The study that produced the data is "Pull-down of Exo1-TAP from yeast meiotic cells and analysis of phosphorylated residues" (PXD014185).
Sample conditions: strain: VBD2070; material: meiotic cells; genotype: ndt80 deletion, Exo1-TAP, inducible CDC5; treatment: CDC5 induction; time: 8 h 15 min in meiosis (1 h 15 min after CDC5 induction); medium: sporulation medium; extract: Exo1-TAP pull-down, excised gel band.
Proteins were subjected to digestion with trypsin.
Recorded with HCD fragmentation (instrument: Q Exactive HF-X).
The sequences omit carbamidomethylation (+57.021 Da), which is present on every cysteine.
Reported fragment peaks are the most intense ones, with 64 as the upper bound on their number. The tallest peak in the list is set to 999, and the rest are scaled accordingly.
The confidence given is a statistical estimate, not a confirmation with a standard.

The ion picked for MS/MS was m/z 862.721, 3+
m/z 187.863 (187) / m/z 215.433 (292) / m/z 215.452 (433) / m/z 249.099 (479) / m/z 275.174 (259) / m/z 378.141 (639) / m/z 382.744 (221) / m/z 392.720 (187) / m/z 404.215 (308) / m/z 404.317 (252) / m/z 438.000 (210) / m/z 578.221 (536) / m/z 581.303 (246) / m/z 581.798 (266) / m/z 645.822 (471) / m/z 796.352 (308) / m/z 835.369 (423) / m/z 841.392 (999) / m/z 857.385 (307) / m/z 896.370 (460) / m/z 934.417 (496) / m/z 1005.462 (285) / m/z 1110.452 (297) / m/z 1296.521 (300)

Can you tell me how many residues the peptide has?
Residue count: 23.

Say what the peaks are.
275.174 y3 +GAK
404.215 y4 +E
896.370 y8
1110.452 y10 +DV
1296.521 y12 +GE
249.099 b2 +[-17.0265]-QH
378.141 b3 +E
578.221 b5 +AE
835.369 b7 +KE
934.417 b8 +V
581.303 b10^2 +KV
645.822 b11^2 +E
796.352 b14^2 +GED
841.392 p-64^3

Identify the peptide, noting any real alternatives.
[-17.0265]-QHEAEKEVKVEGEDVEM[+15.9949]TDEGAK, near certain

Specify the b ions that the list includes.
b2, b3, b5, b7, b8, b10, b11 and b14.

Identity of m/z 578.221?
The annotation at m/z 578.221 is b5, which stands for the first 5 residues (QHEAE), charge 1+.

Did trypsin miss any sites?
Yes, 2; the enzyme did not cut after K6 and K9.

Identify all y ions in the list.
y3, y4, y8, y10 and y12.